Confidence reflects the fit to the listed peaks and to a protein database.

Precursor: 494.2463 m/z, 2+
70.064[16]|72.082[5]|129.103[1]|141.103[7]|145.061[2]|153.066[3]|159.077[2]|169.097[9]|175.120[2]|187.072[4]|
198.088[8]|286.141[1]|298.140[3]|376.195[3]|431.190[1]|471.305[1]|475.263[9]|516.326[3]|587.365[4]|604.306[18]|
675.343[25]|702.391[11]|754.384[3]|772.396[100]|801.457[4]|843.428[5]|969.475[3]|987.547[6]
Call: GSAPAEVNSR
Confidence: 99%
Mods: none
Formula: C39H66N14O16
Calculated mass: 986.4781 Da
Error: -0.1 ppm
Intensity explained: 84%
Backbone bonds with an ion: 7 of 9
Protein match: Sodium/potassium/calcium exchanger 5 (SLC24A5, Q71RS6)
Order not fixed by the main ion series: G1-S2, N8-S9
Annotation: {"772.396": "y7", "675.343": "y6", "604.306": "y5", "70.064": "Imm-P", "475.263": "y4", "169.097": "int(AP)", "198.088": "b3-H2O", "141.103": "int(AP-CO)", "72.082": "Imm-V", "843.428": "y8", "376.195": "y3", "298.140": "int(PAE)", "754.384": "y7-H2O", "159.077": "int(SA)", "175.120": "y1", "145.061": "b2"}

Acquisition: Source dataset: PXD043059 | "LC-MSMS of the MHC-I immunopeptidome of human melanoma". The biological material was derived from Homo sapiens. Sample conditions: extract: MHC class I immunoprecipitated peptides. The peptides were analyzed without enzymatic digestion. These spectra were measured on orbitrap.